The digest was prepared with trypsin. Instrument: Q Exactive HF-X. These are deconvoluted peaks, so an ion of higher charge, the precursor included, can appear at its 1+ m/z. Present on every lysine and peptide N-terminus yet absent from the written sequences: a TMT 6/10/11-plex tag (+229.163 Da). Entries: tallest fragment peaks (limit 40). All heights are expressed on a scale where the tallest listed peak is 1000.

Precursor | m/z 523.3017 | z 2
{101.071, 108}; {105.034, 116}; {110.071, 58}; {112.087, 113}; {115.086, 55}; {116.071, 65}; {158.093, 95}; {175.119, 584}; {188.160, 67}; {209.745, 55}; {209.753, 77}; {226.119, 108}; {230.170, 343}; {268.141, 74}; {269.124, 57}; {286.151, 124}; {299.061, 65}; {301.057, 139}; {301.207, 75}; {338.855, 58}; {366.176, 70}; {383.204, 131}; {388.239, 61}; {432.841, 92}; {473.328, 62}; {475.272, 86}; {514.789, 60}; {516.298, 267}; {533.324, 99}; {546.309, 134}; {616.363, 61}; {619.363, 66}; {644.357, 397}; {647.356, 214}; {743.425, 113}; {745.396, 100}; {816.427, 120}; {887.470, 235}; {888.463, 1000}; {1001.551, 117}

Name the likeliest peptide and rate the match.
ASQQVQR
Chance of being right: 98%

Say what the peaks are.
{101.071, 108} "Q immonium"; {105.034, 116} "unknown"; {110.071, 58} "unknown"; {112.087, 113} "R-17 immonium"; {115.086, 55} "unknown"; {116.071, 65} "unknown"; {158.093, 95} "y1-17"; {175.119, 584} "y1"; {188.160, 67} "unknown"; {209.745, 55} "unknown"; {209.753, 77} "unknown"; {226.119, 108} "unknown"; {230.170, 343} "whole tag"; {268.141, 74} "unknown"; {269.124, 57} "unknown"; {286.151, 124} "y2-17"; {299.061, 65} "unknown"; {301.057, 139} "unknown"; {301.207, 75} "b1"; {338.855, 58} "unknown"; {366.176, 70} "unknown"; {383.204, 131} "unknown"; {388.239, 61} "b2"; {432.841, 92} "unknown"; {473.328, 62} "unknown"; {475.272, 86} "unknown"; {514.789, 60} "precursor-17^2"; {516.298, 267} "b3"; {533.324, 99} "unknown"; {546.309, 134} "unknown"; {616.363, 61} "a4"; {619.363, 66} "unknown"; {644.357, 397} "b4"; {647.356, 214} "unknown"; {743.425, 113} "b5"; {745.396, 100} "y6"; {816.427, 120} "unknown"; {887.470, 235} "unknown"; {888.463, 1000} "unknown"; {1001.551, 117} "unknown"

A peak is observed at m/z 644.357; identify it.
That's b4 at m/z 644.357, in other words the first 4 residues (ASQQ), charge 1+.

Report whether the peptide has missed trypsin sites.
No.

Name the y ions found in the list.
y1 and y6.

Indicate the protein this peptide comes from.
Adenylosuccinate lyase (ADSL, P30566), residues 453 to 459.